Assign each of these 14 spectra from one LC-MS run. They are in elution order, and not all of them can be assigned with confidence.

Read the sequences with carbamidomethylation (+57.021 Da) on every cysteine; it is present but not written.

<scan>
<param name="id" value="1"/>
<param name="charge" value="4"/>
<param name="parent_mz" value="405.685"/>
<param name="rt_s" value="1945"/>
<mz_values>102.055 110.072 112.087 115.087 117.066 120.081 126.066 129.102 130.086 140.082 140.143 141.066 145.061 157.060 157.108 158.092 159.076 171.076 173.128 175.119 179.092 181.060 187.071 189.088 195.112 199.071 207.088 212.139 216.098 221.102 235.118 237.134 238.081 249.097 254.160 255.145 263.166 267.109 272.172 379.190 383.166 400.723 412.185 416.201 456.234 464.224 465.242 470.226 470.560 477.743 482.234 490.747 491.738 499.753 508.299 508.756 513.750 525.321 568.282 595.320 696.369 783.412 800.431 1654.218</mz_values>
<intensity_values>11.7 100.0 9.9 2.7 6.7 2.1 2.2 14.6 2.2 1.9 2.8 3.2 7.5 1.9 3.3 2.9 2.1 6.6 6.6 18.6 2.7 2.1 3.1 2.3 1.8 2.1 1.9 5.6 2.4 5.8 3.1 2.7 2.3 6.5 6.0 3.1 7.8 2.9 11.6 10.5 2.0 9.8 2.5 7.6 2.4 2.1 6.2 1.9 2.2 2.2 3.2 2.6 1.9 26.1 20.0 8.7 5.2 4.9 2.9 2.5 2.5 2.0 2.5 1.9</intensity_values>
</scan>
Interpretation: LSGEHS[+79.9663]ESSTPRPR, 85%; LS[+79.9663]GEHSESSTPRPR, 10%
Modifications: phosphorylation on S6
Theoretical neutral mass: 1618.7101 Da
Explained intensity: 71%
Cleavages seen: 5 of 13
Neutral mass: 1618.711 Da
Order not fixed by the main ion series: L1-S6, S8-T10, P11-R12
Peaks accounted for, taking the likeliest candidate: 175.119 y1 +R; 272.172 y2 +P; 525.321 y4 +PR; 263.166 y4++; 800.431 y7 +SST; 400.723 y7++; 465.242 y8++ +E; 157.108 y1-H2O; 158.092 y1-NH3; 254.160 y2-H2O; 255.145 y2-NH3; 508.299 y4-NH3; 696.369 y6-NH3; 783.412 y7-NH3; 456.234 y8-H2O++; 499.753 y9-H3PO4++; 568.282 y10-H3PO4++; 173.128 a2; 117.066 int(SG-CO); 145.061 int(SG); 159.076 int(GE-CO); 171.076 int(ST-H2O); 187.071 int(GE); 189.088 int(ST); 249.097 int(EH-H2O); 267.109 int(EH); 102.055 Imm-E; 110.072 Imm-H; 112.087 Imm-R-NH3

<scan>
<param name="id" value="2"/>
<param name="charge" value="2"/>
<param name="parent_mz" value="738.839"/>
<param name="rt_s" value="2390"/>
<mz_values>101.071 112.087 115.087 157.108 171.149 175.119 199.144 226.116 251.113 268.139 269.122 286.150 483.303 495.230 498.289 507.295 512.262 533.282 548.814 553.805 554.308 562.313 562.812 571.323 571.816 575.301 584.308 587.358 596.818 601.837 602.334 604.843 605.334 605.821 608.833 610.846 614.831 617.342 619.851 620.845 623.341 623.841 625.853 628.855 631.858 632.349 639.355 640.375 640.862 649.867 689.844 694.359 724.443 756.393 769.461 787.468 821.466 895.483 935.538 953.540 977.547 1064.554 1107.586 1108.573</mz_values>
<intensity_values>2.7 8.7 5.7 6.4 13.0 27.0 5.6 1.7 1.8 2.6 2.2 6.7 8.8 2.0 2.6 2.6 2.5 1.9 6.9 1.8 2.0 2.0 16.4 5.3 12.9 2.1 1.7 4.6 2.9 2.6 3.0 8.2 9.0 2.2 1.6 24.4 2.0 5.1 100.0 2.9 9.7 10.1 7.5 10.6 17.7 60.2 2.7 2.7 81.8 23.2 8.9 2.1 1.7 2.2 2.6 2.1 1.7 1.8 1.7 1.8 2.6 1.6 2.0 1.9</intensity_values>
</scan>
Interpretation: VVQRS[+79.9663]SLS[+79.9663]RER, 45%; VVQRSS[+79.9663]LS[+79.9663]RER, 40%
Neutral mass: 1475.663 Da
Peaks accounted for, taking the likeliest candidate: 175.119 y1 +R; 199.144 b2 +VV; 483.303 b4 +QR; 157.108 y1-H2O; 286.150 y2-H2O; 639.355 b6-H3PO4; 171.149 a2; 689.844 precursor-H3PO4++; 101.071 Imm-Q; 112.087 Imm-R-NH3

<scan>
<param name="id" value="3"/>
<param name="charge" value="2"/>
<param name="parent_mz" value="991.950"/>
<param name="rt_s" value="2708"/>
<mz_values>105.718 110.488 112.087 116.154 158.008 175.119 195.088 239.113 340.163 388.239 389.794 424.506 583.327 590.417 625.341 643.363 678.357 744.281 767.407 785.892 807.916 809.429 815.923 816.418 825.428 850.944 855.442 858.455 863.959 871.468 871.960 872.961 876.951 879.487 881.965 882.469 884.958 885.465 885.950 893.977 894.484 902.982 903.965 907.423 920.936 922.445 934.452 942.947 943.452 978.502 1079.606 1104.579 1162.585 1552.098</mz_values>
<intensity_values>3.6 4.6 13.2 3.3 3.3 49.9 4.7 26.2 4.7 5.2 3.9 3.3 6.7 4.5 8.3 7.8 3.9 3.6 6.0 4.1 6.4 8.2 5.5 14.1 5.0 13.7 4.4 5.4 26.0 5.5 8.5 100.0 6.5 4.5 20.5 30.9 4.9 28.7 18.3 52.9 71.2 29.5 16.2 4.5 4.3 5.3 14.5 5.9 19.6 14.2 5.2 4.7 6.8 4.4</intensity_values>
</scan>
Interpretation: THTTALAGRS[+79.9663]PS[+79.9663]PASGRR, 75%
Neutral mass: 1981.885 Da
Peaks accounted for: 175.119 y1 +R; 388.239 y3 +GR; 643.363 y6 +PAS; 907.423 y8 +PS[+79.9663]; 239.113 b2 +TH; 340.163 b3 +T; 625.341 b6 +TAL; 809.429 y8-H3PO4; 678.357 b7-H2O; 978.502 b10-H3PO4; 942.947 precursor-H3PO4++; 112.087 Imm-R-NH3

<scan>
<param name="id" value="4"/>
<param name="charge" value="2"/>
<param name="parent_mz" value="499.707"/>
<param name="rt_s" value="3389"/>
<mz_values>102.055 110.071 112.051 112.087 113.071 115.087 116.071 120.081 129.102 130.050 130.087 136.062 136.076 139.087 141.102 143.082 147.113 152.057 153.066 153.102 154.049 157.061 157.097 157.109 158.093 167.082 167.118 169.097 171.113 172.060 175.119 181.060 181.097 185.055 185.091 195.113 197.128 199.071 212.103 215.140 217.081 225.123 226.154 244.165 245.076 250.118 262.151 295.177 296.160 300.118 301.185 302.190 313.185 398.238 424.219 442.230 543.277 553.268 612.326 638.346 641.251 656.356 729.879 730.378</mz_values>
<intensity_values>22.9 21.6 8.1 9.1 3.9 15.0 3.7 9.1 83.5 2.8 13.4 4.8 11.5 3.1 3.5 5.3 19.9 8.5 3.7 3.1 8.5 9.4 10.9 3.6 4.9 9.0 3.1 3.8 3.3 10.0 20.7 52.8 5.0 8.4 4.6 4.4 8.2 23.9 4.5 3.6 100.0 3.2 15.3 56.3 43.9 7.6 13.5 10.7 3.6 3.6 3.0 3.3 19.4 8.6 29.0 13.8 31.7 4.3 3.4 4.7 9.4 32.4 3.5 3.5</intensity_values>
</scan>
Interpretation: DELTES[+79.9663]PK, 98%
Modifications: phosphorylation on S6
Theoretical neutral mass: 997.4005 Da
Explained intensity: 52%
Cleavages seen: 4 of 7
Neutral mass: 997.399 Da
Order not fixed by the main ion series: D1-E2, T4-S6
Peaks accounted for: 147.113 y1 +K; 244.165 y2 +P; 641.251 y5 +TES[+79.9663]; 245.076 b2 +DE; 129.102 y1-H2O; 130.087 y1-NH3; 226.154 y2-H2O; 313.185 y3-H3PO4; 442.230 y4-H3PO4; 543.277 y5-H3PO4; 656.356 y6-H3PO4; 217.081 a2; 102.055 Imm-E

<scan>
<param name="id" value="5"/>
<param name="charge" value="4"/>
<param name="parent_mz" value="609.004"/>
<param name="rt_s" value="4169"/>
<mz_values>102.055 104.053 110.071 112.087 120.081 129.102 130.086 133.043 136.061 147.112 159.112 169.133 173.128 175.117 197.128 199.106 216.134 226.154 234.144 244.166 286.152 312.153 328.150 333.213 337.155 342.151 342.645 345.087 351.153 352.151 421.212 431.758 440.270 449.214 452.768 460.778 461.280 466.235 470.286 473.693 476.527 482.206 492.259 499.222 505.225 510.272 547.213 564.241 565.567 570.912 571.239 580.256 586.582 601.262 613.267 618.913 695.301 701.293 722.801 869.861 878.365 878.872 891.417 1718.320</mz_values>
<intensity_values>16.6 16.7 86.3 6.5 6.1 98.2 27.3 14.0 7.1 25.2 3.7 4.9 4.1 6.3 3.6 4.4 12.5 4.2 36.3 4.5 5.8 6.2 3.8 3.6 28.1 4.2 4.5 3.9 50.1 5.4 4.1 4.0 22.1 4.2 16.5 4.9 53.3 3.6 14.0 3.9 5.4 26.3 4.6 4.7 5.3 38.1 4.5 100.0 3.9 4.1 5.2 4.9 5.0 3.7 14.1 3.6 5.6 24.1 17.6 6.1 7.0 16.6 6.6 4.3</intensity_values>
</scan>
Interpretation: REYDHMNGSRES[+79.9663]PVDCSVSK, 80%; REYDHMNGS[+79.9663]RESPVDCSVSK, 20%
Neutral mass: 2431.987 Da
Peaks accounted for, taking the likeliest candidate: 147.112 y1 +K; 234.144 y2 +S; 333.213 y3 +V; 695.301 y6 +DCS; 891.417 y8 +PV; 286.152 b2 +RE; 449.214 b3 +Y; 564.241 b4 +D; 701.293 b5 +H; 351.153 b5++; 473.693 b7++ +MN; 547.213 b13+++; 869.861 b14++ +V; 129.102 y1-H2O; 130.086 y1-NH3; 216.134 y2-H2O; 342.151 b5-H2O++; 342.645 b5-NH3++; 722.801 b12-H3PO4++; 878.365 b15-H3PO4++; 421.212 a3; 169.133 int(PV-CO); 197.128 int(PV); 312.153 int(PVD); 102.055 Imm-E; 104.053 Imm-M; 110.071 Imm-H; 112.087 Imm-R-NH3; 133.043 Imm-C(cam)

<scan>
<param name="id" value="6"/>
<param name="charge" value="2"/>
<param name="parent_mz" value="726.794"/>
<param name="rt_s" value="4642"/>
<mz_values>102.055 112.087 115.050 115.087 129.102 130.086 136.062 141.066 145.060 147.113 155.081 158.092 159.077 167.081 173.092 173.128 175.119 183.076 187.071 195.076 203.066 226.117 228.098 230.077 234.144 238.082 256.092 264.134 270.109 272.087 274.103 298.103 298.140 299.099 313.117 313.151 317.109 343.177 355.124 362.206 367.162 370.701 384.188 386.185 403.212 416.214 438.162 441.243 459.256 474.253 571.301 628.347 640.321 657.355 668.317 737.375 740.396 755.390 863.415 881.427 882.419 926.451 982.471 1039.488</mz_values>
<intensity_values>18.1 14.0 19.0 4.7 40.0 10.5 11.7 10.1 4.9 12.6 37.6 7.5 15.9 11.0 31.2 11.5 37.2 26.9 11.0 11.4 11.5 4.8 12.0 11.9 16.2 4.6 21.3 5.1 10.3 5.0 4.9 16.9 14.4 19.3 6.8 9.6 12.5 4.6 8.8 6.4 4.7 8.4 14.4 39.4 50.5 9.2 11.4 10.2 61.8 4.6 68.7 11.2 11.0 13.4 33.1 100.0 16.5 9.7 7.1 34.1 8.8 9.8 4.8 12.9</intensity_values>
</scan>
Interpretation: EADGTGSPS[+79.9663]PAPMR, 60%; EADGTGS[+79.9663]PSPAPMR, 40%
Neutral mass: 1451.573 Da
Peaks accounted for, taking the likeliest candidate: 175.119 y1 +R; 403.212 y3 +PM; 474.253 y4 +A; 571.301 y5 +P; 158.092 y1-NH3; 386.185 y3-NH3; 640.321 y6-H3PO4; 737.375 y7-H3PO4; 881.427 y9-H3PO4; 982.471 y10-H3PO4; 1039.488 y11-H3PO4; 183.076 b2-H2O; 298.103 b3-H2O; 355.124 b4-H2O; 102.055 a1; 173.092 a2; 141.066 int(GT-H2O); 145.060 int(GS); 159.077 int(GT); 187.071 int(AD); 256.092 int(DGT-H2O); 274.103 int(DGT); 112.087 Imm-R-NH3

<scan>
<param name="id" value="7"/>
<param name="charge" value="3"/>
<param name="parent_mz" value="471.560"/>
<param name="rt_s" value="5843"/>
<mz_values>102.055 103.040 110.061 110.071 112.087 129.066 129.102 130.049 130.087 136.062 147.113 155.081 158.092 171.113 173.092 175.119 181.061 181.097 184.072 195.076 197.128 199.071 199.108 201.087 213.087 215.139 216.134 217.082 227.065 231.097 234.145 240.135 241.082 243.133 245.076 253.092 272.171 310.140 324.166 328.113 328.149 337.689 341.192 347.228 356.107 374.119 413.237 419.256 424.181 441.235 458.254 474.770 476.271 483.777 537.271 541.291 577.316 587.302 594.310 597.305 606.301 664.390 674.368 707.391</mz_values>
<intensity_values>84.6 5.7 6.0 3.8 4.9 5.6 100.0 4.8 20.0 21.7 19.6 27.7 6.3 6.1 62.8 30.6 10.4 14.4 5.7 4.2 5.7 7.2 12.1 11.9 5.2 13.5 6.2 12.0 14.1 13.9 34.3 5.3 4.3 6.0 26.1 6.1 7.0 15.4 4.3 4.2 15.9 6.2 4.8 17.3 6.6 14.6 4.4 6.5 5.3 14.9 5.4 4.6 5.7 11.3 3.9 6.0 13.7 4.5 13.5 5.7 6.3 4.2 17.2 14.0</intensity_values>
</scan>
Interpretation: NS[+79.9663]SEKLPTELSK, 50%; NSS[+79.9663]EKLPTELSK, 50%
Neutral mass: 1411.658 Da
Peaks accounted for, taking the likeliest candidate: 147.113 y1 +K; 234.145 y2 +S; 347.228 y3 +L; 476.271 y4 +E; 577.316 y5 +T; 674.368 y6 +P; 337.689 y6++; 129.102 y1-H2O; 130.087 y1-NH3; 216.134 y2-H2O; 184.072 b2-H3PO4; 102.055 Imm-E

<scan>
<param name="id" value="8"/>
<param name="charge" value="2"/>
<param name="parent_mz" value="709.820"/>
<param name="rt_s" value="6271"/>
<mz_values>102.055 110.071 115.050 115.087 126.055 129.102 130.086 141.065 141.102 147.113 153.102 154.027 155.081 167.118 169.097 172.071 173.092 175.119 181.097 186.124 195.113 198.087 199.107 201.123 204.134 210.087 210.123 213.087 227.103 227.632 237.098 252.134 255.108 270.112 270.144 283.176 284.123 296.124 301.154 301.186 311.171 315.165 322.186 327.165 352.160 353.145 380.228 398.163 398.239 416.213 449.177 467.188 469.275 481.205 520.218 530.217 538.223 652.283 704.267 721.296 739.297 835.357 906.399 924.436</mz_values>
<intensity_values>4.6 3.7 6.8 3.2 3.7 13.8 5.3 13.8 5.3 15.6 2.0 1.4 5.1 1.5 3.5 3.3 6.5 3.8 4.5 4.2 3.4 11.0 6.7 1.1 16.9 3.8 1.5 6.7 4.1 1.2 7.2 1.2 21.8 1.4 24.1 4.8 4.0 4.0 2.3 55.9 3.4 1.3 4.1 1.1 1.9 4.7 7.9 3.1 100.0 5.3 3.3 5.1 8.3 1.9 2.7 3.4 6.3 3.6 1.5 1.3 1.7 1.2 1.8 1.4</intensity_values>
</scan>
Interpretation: GGGT[+79.9663]PDANSLAPPGK, 98%
Modifications: phosphorylation on T4
Theoretical neutral mass: 1417.6239 Da
Explained intensity: 66%
Cleavages seen: 7 of 14
Neutral mass: 1417.625 Da
Order not fixed by the main ion series: T4-L10
Peaks accounted for: 147.113 y1 +K; 204.134 y2 +G; 301.186 y3 +P; 398.239 y4 +P; 469.275 y5 +A; 115.050 b2 +GG; 172.071 b3 +G; 129.102 y1-H2O; 130.086 y1-NH3; 186.124 y2-H2O; 283.176 y3-H2O; 380.228 y4-H2O; 255.108 b4-H3PO4; 352.160 b5-H3PO4; 467.188 b6-H3PO4; 538.223 b7-H3PO4; 739.297 b9-H3PO4; 141.102 int(AP-CO); 155.081 int(PG); 167.118 int(PP-CO); 169.097 int(AP); 195.113 int(PP); 201.123 int(SL); 213.087 int(PD); 252.134 int(PPG); 284.123 int(PDA); 315.165 int(NSL)

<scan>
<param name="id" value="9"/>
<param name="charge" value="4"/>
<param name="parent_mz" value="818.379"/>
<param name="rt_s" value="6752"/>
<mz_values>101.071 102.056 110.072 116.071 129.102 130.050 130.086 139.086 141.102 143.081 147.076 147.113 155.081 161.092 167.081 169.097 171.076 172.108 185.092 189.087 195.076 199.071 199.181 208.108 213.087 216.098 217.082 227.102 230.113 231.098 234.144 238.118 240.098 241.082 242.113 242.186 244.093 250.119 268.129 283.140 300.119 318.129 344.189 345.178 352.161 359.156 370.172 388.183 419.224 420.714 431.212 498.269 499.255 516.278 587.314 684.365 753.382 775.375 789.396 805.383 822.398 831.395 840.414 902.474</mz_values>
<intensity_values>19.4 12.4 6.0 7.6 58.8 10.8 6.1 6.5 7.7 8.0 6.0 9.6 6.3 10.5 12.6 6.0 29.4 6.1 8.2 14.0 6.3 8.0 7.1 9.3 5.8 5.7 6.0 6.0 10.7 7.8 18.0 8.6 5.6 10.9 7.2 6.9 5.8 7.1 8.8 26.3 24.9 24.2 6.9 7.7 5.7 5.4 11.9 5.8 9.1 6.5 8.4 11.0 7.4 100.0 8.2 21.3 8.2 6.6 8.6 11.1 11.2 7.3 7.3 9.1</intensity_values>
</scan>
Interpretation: STELKTEIKEEEDQPSTSATQSS[+79.9663]PAPGQSK, 80%; STELKTEIKEEEDQPSTSATQS[+79.9663]SPAPGQSK, 5%
Neutral mass: 3269.487 Da
Peaks accounted for, taking the likeliest candidate: 147.113 y1 +K; 234.144 y2 +S; 419.224 y4 +GQ; 516.278 y5 +P; 587.314 y6 +A; 684.365 y7 +P; 189.087 b2 +ST; 318.129 b3 +E; 431.212 b4 +L; 789.396 b7 +KTE; 902.474 b8 +I; 129.102 y1-H2O; 130.086 y1-NH3; 344.189 y3-H2O; 345.178 y3-NH3; 498.269 y5-H2O; 499.255 y5-NH3; 753.382 y8-H3PO4; 840.414 y9-H3PO4; 420.714 y9-H3PO4++; 171.076 b2-H2O; 300.119 b3-H2O; 161.092 a2; 141.102 int(PA-CO); 155.081 int(PG); 167.081 int(PS-H2O); 169.097 int(PA); 185.092 int(PS); 213.087 int(TE-H2O); 216.098 int(QS); 230.113 int(TQ); 231.098 int(TE); 242.186 int(LK); 244.093 int(DQ); 283.140 int(PGQ); 370.172 int(PGQS); 388.183 int(SATQ); 101.071 Imm-Q; 102.056 Imm-E

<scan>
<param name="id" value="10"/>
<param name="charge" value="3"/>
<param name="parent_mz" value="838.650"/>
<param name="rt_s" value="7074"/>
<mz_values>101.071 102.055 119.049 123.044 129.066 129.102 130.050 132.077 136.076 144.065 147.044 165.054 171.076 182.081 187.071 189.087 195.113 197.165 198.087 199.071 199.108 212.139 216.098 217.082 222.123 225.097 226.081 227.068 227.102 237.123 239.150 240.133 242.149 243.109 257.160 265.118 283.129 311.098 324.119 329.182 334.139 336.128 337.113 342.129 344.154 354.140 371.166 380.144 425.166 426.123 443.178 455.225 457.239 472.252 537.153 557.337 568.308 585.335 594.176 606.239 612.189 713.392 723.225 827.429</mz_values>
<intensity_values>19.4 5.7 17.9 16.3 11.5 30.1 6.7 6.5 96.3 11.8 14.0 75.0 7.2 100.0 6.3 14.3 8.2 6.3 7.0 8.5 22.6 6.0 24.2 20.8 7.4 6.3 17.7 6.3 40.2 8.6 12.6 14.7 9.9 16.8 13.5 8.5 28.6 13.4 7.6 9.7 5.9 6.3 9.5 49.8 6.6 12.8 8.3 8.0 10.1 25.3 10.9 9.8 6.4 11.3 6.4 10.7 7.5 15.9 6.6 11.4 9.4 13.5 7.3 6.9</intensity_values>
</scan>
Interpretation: KQSQIQNQQGEDS[+79.9663]GS[+79.9663]DPEDTY, 85%
Modifications: phosphorylation on S13 and phosphorylation on S15
Theoretical neutral mass: 2512.9269 Da
Explained intensity: 47%
Cleavages seen: 7 of 20
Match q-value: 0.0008
Neutral mass: 2512.928 Da
Order not fixed by the main ion series: K1-Q2, S3-Q4, Q8-D19
Peaks accounted for: 182.081 y1 +Y; 283.129 y2 +T; 257.160 b2 +KQ; 472.252 b4 +SQ; 585.335 b5 +I; 713.392 b6 +Q; 827.429 b7 +N; 265.118 y2-H2O; 380.144 y3-H2O; 606.239 y5-H2O; 239.150 b2-H2O; 240.133 b2-NH3; 455.225 b4-NH3; 568.308 b5-NH3; 557.337 a5; 324.119 int(DPE-H2O); 329.182 int(SQI); 342.129 int(DPE); 344.154 int(QSQ); 371.166 int(QNQ); 443.178 int(PEDT); 457.239 int(QSQI); 101.071 Imm-Q; 102.055 Imm-E; 136.076 Imm-Y

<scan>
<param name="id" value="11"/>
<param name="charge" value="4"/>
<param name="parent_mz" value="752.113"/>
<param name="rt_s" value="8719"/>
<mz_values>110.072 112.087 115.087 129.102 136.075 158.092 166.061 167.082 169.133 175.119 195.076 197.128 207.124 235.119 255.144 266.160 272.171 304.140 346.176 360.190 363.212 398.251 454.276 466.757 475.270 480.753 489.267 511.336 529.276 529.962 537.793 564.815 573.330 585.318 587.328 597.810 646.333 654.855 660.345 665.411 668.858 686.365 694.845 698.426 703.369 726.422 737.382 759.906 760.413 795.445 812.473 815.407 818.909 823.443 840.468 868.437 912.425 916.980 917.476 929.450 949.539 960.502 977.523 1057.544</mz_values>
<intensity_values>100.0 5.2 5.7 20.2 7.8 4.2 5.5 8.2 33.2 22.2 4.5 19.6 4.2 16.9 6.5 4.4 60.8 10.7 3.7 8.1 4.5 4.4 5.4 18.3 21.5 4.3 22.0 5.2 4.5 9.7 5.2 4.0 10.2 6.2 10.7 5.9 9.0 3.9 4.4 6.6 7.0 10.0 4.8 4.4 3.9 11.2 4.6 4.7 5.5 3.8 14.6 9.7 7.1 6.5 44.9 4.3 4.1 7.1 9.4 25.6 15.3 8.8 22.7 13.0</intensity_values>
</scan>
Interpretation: RIQLSQNHPVYIS[+79.9663]PHKNETMLS[+79.9663]PR, 98%
Modifications: phosphorylation on S13 and phosphorylation on S22
Theoretical neutral mass: 3004.4144 Da
Explained intensity: 74%
Cleavages seen: 10 of 23
Neutral mass: 3004.423 Da
Order not fixed by the main ion series: R1-Q3, S5-Q6, I12-S22
Peaks accounted for: 175.119 y1 +R; 272.171 y2 +P; 398.251 b3 +RIQ; 511.336 b4 +L; 726.422 b6 +SQ; 840.468 b7 +N; 977.523 b8 +H; 489.267 b8++; 537.793 b9++ +P; 587.328 b10++ +V; 668.858 b11++ +Y; 158.092 y1-NH3; 255.144 y2-NH3; 454.276 y4-H3PO4; 585.318 y5-H3PO4; 686.365 y6-H3PO4; 815.407 y7-H3PO4; 929.450 y8-H3PO4; 597.810 y10-H3PO4++; 646.333 y11-H3PO4++; 823.443 b7-NH3; 960.502 b8-NH3; 480.753 b8-NH3++; 1057.544 b9-NH3; 529.276 b9-NH3++; 759.906 b13-H3PO4++; 698.426 a6; 812.473 a7; 169.133 int(PV-CO); 197.128 int(PV); 207.124 int(HP-CO); 235.119 int(HP); 266.160 int(HK); 360.190 int(PVY); 363.212 int(PHK); 110.072 Imm-H; 112.087 Imm-R-NH3; 136.075 Imm-Y; 760.413 b13-H3PO4++ 13C

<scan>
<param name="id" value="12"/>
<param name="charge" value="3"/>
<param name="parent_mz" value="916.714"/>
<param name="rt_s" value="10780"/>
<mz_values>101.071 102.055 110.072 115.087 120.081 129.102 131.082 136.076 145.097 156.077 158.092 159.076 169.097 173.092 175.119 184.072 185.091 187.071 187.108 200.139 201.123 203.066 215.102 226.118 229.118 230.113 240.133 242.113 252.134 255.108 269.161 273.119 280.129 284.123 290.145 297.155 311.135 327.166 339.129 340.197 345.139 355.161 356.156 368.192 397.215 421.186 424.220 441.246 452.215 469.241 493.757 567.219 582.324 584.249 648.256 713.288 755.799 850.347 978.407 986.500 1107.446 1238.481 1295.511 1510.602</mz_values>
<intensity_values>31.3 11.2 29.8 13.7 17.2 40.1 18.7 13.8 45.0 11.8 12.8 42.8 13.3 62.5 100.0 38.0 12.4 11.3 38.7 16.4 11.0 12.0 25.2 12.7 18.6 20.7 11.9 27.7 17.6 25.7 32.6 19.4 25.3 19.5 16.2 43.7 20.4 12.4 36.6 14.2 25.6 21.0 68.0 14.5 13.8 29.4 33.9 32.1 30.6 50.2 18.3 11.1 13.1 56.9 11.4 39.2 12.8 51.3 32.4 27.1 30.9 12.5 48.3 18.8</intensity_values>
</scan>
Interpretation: TAS[+79.9663]NIIDVSAADSQGMEQHEYMDR, 90%; TASNIIDVS[+79.9663]AADSQGMEQHEYMDR, 5%
Modifications: phosphorylation on S3
Theoretical neutral mass: 2747.1204 Da
Explained intensity: 64%
Cleavages seen: 13 of 23
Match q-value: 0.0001
Neutral mass: 2747.120 Da
Order not fixed by the main ion series: T1-A2, S3-I5, I6-D12, S13-Q14
Peaks accounted for, taking the likeliest candidate: 175.119 y1 +R; 290.145 y2 +D; 421.186 y3 +M; 584.249 y4 +Y; 713.288 y5 +E; 850.347 y6 +H; 978.407 y7 +Q; 1107.446 y8 +E; 1238.481 y9 +M; 1295.511 y10 +G; 648.256 y10++; 1510.602 y12 +SQ; 755.799 y12++; 173.092 b2 +TA; 567.219 b5 +S[+79.9663]NI; 158.092 y1-NH3; 273.119 y2-NH3; 242.113 b3-H3PO4; 356.156 b4-H3PO4; 469.241 b5-H3PO4; 582.324 b6-H3PO4; 145.097 a2; 131.082 int(SA-CO); 159.076 int(SA); 169.097 int(VS-H2O); 187.071 int(AD); 187.108 int(VS); 201.123 int(ID-CO); 203.066 int(DS); 215.102 int(DV); 229.118 int(ID); 230.113 int(SAA); 345.139 int(SAAD); 101.071 Imm-Q; 102.055 Imm-E; 110.072 Imm-H; 136.076 Imm-Y

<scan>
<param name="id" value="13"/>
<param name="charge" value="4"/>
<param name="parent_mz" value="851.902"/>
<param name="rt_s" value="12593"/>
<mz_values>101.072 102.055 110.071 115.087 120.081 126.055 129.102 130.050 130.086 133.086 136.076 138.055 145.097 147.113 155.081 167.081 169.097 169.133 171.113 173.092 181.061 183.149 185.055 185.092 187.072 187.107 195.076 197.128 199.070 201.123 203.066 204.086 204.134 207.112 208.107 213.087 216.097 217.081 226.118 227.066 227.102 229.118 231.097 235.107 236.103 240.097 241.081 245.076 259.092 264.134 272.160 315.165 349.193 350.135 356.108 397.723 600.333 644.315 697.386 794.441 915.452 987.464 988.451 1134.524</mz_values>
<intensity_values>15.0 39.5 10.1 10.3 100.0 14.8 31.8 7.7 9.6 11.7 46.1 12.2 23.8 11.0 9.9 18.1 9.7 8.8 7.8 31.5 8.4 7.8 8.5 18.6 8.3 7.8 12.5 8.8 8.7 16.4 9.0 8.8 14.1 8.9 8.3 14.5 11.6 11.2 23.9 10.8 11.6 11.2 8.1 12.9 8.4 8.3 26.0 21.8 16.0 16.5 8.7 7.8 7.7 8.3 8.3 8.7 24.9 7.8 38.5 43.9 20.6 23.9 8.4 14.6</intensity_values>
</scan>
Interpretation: TAVEKDVEDFITTSFDSQETLSS[+79.9663]PPPGLEGK, 20%; TAVEKDVEDFITTS[+79.9663]FDSQETLSSPPPGLEGK, 15%; TAVEKDVEDFITTSFDSQET[+79.9663]LSSPPPGLEGK, 15%; TAVEKDVEDFITTSFDSQETLS[+79.9663]SPPPGLEGK, 10%
Neutral mass: 3403.579 Da
Peaks accounted for, taking the likeliest candidate: 147.113 y1 +K; 204.134 y2 +G; 600.333 y6; 697.386 y7 +P; 349.193 y7++; 794.441 y8 +P; 397.723 y8++; 173.092 b2 +TA; 272.160 b3 +V; 987.464 b9; 1134.524 b10 +F; 129.102 y1-H2O; 130.086 y1-NH3; 187.107 y2-NH3; 315.165 y3-H2O; 155.081 b2-H2O; 145.097 a2; 350.135 int(SFD); 101.072 Imm-Q; 102.055 Imm-E; 120.081 Imm-F

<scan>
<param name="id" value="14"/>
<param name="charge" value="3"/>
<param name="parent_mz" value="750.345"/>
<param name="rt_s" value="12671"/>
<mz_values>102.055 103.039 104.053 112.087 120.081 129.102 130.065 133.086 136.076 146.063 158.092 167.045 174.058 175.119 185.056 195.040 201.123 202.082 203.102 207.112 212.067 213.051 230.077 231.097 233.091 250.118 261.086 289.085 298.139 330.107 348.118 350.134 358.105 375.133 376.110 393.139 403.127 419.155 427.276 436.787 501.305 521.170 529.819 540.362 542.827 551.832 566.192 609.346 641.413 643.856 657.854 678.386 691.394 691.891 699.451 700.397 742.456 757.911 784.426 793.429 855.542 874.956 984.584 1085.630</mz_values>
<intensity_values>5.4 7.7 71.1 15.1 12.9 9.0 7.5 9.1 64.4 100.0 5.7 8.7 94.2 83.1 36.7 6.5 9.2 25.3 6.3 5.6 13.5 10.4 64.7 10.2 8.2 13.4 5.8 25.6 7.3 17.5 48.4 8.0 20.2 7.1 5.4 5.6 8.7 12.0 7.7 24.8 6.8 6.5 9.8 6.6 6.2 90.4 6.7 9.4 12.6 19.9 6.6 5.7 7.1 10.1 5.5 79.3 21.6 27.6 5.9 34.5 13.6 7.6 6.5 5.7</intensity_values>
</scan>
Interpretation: [+42.0106]-MDNYADLS[+79.9663]DTELTTLLRR, 99%
Modifications: acetylation on the N-terminus and phosphorylation on S8
Theoretical neutral mass: 2248.0083 Da
Explained intensity: 75%
Cleavages seen: 9 of 17
Neutral mass: 2248.013 Da
Order not fixed by the main ion series: A5-S8, L12-R17
Peaks accounted for: 175.119 y1 +R; 436.787 y7++; 501.305 y8++ +E; 551.832 y9++ +T; 609.346 y10++ +D; 174.058 b1 +[+42.0106]-M; 289.085 b2 +D; 403.127 b3 +N; 566.192 b4 +Y; 158.092 y1-NH3; 427.276 y3-NH3; 540.362 y4-NH3; 641.413 y5-NH3; 742.456 y6-NH3; 855.542 y7-NH3; 984.584 y8-NH3; 1085.630 y9-NH3; 542.827 y9-H2O++; 643.856 y11-H3PO4++; 700.397 y12-H3PO4++; 757.911 y13-H3PO4++; 793.429 y14-H3PO4++; 874.956 y15-H3PO4++; 146.063 a1; 375.133 a3; 202.082 int(DN-CO); 203.102 int(TT); 230.077 int(DN); 231.097 int(TE); 350.134 int(YAD); 393.139 int(DNY); 102.055 Imm-E; 104.053 Imm-M; 112.087 Imm-R-NH3; 136.076 Imm-Y

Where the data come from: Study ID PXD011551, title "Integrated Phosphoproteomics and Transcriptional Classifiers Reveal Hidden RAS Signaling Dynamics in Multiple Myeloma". Material from Homo sapiens was analysed. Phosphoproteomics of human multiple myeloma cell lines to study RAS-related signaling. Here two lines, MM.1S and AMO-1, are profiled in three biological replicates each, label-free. The sample was digested using trypsin. Fragmentation: HCD; instrument: Q Exactive Plus.